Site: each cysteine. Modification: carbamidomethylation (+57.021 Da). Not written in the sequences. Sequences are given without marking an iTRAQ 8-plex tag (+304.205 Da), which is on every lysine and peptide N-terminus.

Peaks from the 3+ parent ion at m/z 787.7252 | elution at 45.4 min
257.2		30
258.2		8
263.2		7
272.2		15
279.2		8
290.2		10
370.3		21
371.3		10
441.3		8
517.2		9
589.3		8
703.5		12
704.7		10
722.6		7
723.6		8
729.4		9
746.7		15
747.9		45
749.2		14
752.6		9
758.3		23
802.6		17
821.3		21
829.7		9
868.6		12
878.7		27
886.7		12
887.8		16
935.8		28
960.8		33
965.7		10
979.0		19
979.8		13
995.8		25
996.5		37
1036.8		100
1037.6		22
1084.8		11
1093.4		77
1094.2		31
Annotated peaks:
* 290.2 = y3 +LSA
* 868.6 = y8
* 703.5 = b4
* 802.6 = b5 +V
* 965.7 = b6 +Y
* 747.9 = b10++
* 821.3 = b11++ +F
* 878.7 = b12++ +D
* 935.8 = b13++ +N
* 979.0 = b14++ +S
* 1036.8 = b15++ +D
* 1093.4 = b16++ +L
* 272.2 = y3-H2O
* 589.3 = y6-NH3
First choice: VVAEVYDQERFDNSDLSA
Assignment confidence: 99%
Other candidates: none
PTMs: only the fixed ones
Chemical formula: C95[13C]7H157N26[15N]O37
Calculated monoisotopic mass: 2360.1439 Da
Precursor mass error: +4.2 ppm
Matched intensity: 50%
Bond coverage: 10 of 17
From protein: Poly(U)-binding-splicing factor PUF60 (Puf60, Q9WV25)
Residues: 547-564
Stretches of unproven order: V1-E4, D7-R10, S17-A18

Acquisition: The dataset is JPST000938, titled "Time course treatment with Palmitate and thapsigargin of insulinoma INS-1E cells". Sample species: Rattus rattus. Digestion was done with trypsin. Recorded with CID fragmentation (instrument: LTQ Orbitrap Velos). Fragments were measured at unit resolution, so match them within 0.5 m/z.